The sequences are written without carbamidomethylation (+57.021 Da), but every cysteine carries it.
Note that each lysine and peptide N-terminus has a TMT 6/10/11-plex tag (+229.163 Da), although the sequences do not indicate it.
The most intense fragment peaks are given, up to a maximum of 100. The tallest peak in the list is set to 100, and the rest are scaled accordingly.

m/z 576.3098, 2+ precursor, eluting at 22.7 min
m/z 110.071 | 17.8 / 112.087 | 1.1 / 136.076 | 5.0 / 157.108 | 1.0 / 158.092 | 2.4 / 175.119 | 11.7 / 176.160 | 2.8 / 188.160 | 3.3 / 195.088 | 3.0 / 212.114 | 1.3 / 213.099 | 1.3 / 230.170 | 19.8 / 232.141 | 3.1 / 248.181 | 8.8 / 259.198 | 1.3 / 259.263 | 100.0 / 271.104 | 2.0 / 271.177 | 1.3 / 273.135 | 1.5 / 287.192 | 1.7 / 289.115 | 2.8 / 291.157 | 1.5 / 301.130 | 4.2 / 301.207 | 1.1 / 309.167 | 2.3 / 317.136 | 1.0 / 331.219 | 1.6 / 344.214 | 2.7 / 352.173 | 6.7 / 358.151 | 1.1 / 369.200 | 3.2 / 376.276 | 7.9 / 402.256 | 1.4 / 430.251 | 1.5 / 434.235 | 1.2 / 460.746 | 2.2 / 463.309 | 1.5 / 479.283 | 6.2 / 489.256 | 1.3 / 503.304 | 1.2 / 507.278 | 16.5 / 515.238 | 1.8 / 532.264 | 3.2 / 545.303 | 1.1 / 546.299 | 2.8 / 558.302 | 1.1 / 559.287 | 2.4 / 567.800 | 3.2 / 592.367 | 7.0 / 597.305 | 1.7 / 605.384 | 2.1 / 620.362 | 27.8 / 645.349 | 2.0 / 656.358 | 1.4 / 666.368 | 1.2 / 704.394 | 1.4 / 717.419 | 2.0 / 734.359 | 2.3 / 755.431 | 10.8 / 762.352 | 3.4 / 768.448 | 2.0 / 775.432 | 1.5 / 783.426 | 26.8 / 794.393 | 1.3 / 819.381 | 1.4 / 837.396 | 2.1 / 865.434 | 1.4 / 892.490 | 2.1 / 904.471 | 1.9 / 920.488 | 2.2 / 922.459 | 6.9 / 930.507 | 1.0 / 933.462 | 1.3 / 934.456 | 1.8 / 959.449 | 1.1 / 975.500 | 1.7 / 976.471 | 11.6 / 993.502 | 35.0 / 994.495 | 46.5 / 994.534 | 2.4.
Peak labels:
imm H: 110.071
imm R-NH3: 112.087
imm Y: 136.076
y1-H2O: 157.108
y1-NH3: 158.092
y1: 175.119
intact tag: 230.170
y2: 232.141
a1: 259.198
b1: 287.192
b2: 344.214
y3-NH3: 352.173
int YHG: 358.151
y3: 369.200
b6^2: 460.746
a3: 479.283
b7^2: 489.256
b3: 507.278
y4-NH3: 515.238
y4: 532.264
parent-NH3^2: 567.800
a4: 592.367
b4: 620.362
y5: 645.349
a5: 755.431
b5: 783.426
y7: 865.434
a6: 892.490
b6: 920.488
Matches:
1. GGYLYHGR, probability 0.99
Modifications: only the fixed ones; Formula: C50[13C]4H79N14[15N]O13; Matched intensity: 39%; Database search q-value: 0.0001; Protein's organism: Bacillus subtilis; Precursor neutral mass: 1150.605 Da

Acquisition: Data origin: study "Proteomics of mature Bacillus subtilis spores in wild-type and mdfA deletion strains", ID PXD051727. Species of origin: Bacillus subtilis PY79. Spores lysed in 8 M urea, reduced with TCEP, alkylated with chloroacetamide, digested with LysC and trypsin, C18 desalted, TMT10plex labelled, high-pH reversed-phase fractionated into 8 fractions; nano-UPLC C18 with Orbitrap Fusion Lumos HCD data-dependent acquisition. The sample: strain: PY79; material: mature spores; extract: high pH reversed-phase peptide fraction; fraction: 4. Peptides were produced with trypsin as the protease.